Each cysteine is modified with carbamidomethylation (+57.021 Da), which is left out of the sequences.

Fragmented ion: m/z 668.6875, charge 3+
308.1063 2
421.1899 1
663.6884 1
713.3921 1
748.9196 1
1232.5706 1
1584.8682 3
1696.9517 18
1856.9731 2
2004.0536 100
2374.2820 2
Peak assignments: 748.9196 = y13++, 1696.9517 = y15 +LS, 1856.9731 = y16 +C, 308.1063 = b2 +FC, 421.1899 = b3 +L, 2004.0536 = p
Candidate peptides:
  FCLSAAHTK(hib)EILDTALK (35%)

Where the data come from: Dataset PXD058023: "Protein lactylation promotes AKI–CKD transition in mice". This sample is of Mus musculus origin. Sample details: material: kidney. Digestion: trypsin. What were the spectra measured on? timsTOF Pro. The software merged each recognised isotope cluster into one peak at charge 1.